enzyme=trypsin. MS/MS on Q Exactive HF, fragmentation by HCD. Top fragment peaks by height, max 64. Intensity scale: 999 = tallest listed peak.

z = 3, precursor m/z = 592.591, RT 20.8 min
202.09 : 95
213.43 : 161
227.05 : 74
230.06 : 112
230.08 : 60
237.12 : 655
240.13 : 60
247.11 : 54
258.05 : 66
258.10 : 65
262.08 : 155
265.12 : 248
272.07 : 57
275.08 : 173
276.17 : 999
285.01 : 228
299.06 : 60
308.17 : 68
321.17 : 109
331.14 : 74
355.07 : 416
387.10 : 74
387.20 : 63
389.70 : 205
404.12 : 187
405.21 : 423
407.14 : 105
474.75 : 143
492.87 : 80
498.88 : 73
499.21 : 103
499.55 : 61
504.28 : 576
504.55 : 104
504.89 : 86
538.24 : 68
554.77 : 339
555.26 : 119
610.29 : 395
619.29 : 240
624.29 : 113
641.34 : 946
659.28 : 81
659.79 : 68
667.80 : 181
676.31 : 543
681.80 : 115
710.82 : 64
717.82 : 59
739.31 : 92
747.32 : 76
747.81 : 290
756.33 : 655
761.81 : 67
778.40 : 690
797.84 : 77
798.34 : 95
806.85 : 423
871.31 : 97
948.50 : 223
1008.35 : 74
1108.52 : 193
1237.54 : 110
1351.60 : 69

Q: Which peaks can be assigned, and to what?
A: 276.17: y(2) +TR; 405.21: y(3) +E; 504.28: y(4) +V; 641.34: y(5) +H; 321.17: y(5)++; 778.40: y(6) +H; 389.70: y(6)++; 948.50: y(7) +K[Acetyl]; 474.75: y(7)++; 1108.52: y(8) +C[Carbamidomethyl]; 554.77: y(8)++; 619.29: y(9)++ +E; 1351.60: y(10) +N; 676.31: y(10)++; 756.33: y(11)++ +C[Carbamidomethyl]; 504.55: y(11)+++; 806.85: y(12)++ +T; 265.12: b(2) +YT; 387.20: y(3)-H2O; 610.29: y(9)-H2O++; 667.80: y(10)-NH3++; 747.32: y(11)-H2O++; 747.81: y(11)-NH3++; 797.84: y(12)-H2O++; 798.34: y(12)-NH3++; 247.11: b(2)-H2O; 407.14: b(3)-H2O; 237.12: a(2); 262.08: int. TC[Carbamidomethyl]; 275.08: int. C[Carbamidomethyl]N; 308.17: int. K[Acetyl]H; 331.14: int. C[Carbamidomethyl]K[Acetyl]; 404.12: int. C[Carbamidomethyl]NE

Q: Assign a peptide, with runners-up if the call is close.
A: YTC[Carbamidomethyl]NEC[Carbamidomethyl]K[Acetyl]HHVETR - 0.99